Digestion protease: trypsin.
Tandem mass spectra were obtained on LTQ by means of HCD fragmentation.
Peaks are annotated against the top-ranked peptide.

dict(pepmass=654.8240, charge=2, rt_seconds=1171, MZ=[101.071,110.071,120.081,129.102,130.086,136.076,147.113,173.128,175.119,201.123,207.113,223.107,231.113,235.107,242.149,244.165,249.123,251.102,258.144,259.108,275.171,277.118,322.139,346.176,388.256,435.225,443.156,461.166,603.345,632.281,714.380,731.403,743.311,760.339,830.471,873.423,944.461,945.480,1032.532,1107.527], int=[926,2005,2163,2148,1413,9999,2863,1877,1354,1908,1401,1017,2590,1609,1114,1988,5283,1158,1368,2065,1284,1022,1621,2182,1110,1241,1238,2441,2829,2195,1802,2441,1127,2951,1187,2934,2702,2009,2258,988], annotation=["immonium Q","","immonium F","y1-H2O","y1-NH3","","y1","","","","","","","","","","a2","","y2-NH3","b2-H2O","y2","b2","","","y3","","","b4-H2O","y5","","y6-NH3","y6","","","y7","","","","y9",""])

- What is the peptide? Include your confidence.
  EFSDVQSQIQK
Estimated probability: 0.99
Lower-ranked matches: nothing close

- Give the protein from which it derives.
  65-kDa microtubule-associated protein 1 (MAP65-1, Q9FLP0), residues 124 to 134 (shared; other genes: 1).

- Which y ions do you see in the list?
  y1, y2, y3, y5, y6, y7 and y9.

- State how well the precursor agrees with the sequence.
  Referenced to the computed m/z of 654.8251, the error is -1.8 ppm.